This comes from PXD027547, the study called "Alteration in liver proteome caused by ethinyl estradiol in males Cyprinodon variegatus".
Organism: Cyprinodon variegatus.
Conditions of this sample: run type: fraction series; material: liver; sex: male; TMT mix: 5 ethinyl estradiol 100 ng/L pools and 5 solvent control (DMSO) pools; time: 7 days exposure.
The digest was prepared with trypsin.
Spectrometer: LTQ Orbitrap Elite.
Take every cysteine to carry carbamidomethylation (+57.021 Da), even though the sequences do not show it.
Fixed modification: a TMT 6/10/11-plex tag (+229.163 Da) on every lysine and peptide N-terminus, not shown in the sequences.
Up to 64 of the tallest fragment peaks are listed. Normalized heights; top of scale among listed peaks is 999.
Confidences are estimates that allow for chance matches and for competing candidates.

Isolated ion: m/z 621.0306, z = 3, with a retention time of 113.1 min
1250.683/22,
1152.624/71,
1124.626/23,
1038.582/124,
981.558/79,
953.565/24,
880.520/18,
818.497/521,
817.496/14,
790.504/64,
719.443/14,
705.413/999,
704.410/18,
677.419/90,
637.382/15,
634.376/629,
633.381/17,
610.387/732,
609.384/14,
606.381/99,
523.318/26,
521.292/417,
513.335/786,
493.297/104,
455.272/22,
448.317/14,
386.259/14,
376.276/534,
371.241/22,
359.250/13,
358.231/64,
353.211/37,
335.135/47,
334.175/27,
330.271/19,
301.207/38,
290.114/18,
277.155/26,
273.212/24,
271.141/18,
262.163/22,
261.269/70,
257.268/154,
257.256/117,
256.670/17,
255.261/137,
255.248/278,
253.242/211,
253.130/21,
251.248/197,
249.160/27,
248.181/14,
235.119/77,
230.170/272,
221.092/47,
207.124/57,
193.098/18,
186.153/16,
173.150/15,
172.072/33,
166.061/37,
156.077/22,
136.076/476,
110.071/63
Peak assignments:
Imm-H: 110.071
Imm-Y: 136.076
int GN: 172.072
int GY-CO: 193.098
int PH-CO: 207.124
int GY: 221.092
whole tag: 230.170
int PH: 235.119
int YL-CO: 249.160
int GNV: 271.141
a1: 273.212
int YL: 277.155
b1: 301.207
int GYL: 334.175
int YGN: 335.135
b2: 358.231
y1-NH3: 359.250
y1: 376.276
a3: 493.297
y2: 513.335
b3: 521.292
a4: 606.381
y3: 610.387
b4: 634.376
a5: 677.419
b5: 705.413
a6: 790.504
b6: 818.497
y6: 880.520
a7: 953.565
b7: 981.558
b8: 1038.582
a9: 1124.626
b9: 1152.624
Putative peptide: AGYLALYGNVPHK
Confidence: 99%
Mods: only the fixed ones; Molecular formula: C82[13C]8H139N19[15N]2O21; Monoisotopic mass: 1860.0663 Da; Matched intensity: 80%; Backbone bonds with an ion: 12 of 12; Taxon: Cyprinodon variegatus; Residues the ladder does not order: none